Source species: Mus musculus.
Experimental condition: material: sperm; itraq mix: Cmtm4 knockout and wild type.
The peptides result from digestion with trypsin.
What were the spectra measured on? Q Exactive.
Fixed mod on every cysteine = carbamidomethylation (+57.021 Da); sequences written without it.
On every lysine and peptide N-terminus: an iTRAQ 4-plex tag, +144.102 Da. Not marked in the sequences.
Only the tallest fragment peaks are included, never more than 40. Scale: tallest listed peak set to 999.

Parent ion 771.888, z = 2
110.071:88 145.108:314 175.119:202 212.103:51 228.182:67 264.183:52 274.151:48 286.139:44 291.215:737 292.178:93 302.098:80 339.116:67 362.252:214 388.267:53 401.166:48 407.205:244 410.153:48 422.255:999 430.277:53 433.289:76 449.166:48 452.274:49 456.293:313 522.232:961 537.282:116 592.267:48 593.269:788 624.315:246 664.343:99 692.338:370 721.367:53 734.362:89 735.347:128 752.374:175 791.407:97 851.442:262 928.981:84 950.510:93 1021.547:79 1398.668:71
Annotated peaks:
291.215 y1
422.255 y2
537.282 y3
624.315 y4
752.374 y5
851.442 y6
950.510 y7
1021.547 y8
292.178 b1
407.205 b2
522.232 b3
593.269 b4
692.338 b5
791.407 b6
734.362 y5-H2O
735.347 y5-NH3
264.183 a1
664.343 a5
286.139 int DAV
302.098 int DDA
401.166 int DDAV
145.108 cleaved tag
Assignment: FDDAVVQSDMK 99%
Modifications: only the fixed ones
Intensity explained: 79%
Cleavages seen: 10 of 10
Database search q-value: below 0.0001
Precursor neutral mass: 1541.761 Da
Residues the ladder does not order: none